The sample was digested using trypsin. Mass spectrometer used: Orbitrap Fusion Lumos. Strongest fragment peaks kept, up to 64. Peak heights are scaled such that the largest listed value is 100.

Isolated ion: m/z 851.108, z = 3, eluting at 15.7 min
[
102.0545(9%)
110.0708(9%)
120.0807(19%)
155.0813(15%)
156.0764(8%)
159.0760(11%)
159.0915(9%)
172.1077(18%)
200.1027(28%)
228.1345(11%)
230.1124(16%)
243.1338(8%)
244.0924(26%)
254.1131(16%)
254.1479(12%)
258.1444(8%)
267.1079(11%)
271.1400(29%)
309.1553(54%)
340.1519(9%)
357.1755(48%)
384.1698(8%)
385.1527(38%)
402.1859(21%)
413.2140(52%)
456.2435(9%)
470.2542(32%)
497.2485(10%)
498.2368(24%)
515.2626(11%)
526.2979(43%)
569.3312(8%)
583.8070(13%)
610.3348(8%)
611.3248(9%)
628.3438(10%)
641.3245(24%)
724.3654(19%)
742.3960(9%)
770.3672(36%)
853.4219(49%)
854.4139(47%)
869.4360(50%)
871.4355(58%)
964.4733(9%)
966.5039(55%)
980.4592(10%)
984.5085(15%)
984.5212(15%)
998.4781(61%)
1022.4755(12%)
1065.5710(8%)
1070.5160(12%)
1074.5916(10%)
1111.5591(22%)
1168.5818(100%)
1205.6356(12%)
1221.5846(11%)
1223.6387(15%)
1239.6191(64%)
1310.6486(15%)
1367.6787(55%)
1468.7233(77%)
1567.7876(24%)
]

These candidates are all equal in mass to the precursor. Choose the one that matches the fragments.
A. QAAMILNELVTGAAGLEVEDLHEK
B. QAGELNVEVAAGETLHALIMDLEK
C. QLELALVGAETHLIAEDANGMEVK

A

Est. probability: 99%
Fragment annotation:
- 102.0545: immonium E
- 110.0708: immonium H
- 159.0760: internal TG
- 172.1077: a2
- 200.1027: b2
- 228.1345: internal LN
- 230.1124: internal TGA
- 243.1338: internal EL
- 244.0924: internal NE
- 254.1131: b3-NH3
- 258.1444: y2-H2O
- 267.1079: internal HE
- 271.1400: b3
- 357.1755: internal LNE
- 384.1698: b4-H2O
- 385.1527: b4-NH3
- 413.2140: y3
- 456.2435: internal NELV
- 497.2485: b5-H2O
- 498.2368: b5-NH3
- 515.2626: b5
- 526.2979: y4
- 610.3348: b6-H2O
- 611.3248: b6-NH3
- 628.3438: b6
- 641.3245: y5
- 742.3960: b7
- 770.3672: y6
- 853.4219: b8-H2O
- 854.4139: b8-NH3
- 869.4360: y7
- 871.4355: b8
- 966.5039: b9-H2O
- 980.4592: y8-H2O
- 984.5212: b9
- 998.4781: y8
- 1065.5710: b10-H2O
- 1111.5591: y9
- 1168.5818: y10
- 1223.6387: b12-H2O
- 1239.6191: y11
- 1310.6486: y12
- 1367.6787: y13
- 1468.7233: y14
- 1567.7876: y15